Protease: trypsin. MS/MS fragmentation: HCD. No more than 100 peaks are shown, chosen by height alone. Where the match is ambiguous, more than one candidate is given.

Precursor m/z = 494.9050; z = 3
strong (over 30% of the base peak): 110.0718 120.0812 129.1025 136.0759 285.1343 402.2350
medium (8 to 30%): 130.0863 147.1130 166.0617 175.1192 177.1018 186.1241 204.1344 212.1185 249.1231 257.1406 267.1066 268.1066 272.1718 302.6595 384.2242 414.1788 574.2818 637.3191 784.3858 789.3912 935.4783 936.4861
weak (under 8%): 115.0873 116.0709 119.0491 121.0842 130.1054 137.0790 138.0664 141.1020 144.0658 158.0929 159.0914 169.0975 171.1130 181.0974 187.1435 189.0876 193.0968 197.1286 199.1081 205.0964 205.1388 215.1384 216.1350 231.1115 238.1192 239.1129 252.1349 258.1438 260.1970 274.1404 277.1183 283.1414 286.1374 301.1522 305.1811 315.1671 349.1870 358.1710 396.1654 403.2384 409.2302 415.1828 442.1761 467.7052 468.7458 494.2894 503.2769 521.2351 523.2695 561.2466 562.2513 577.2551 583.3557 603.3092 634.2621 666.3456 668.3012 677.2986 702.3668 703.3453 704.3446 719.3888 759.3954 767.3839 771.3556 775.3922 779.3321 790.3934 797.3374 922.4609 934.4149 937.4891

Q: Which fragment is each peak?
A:
m/z 147.1130: y1 +K
m/z 204.1344: y2 +G
m/z 305.1811: y3 +T
m/z 402.2350: y4 +P
m/z 574.2818: y6 +GD
m/z 759.3954: y8 +GK
m/z 922.4609: y9 +Y
m/z 285.1343: b2 +FH
m/z 414.1788: b3 +E
m/z 561.2466: b4 +F
m/z 129.1025: y1-H2O
m/z 130.0863: y1-NH3
m/z 186.1241: y2-H2O
m/z 384.2242: y4-H2O
m/z 396.1654: b3-H2O
m/z 257.1406: a2
m/z 171.1130: int PT-CO
m/z 181.0974: int PT-H2O
m/z 199.1081: int PT
m/z 239.1129: int HE-CO
m/z 249.1231: int EF-CO
m/z 267.1066: int HE
m/z 277.1183: int EF
m/z 301.1522: int KGD
m/z 349.1870: int YGK
m/z 358.1710: int GKGD
m/z 110.0718: imm. H
m/z 120.0812: imm. F
m/z 136.0759: imm. Y
m/z 121.0842: imm. F 13C
m/z 130.1054: y1-H2O 13C
m/z 137.0790: imm. Y 13C
m/z 205.1388: y2 13C
m/z 258.1438: a2 13C
m/z 286.1374: b2 13C
m/z 403.2384: y4 13C
m/z 415.1828: b3 13C

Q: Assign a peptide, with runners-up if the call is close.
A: FHEFYGKGDPTGK, probability 0.99

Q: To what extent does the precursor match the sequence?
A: Computed m/z 494.9053, giving -0.5 ppm error.

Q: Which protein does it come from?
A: Alpha tocopherol transfer protein (EmuJ_000757800, U6HVU4), residues 269 to 281.

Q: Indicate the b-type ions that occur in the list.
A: b2, b3 and b4.

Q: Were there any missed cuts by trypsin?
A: Yes: after K7 (1 in all).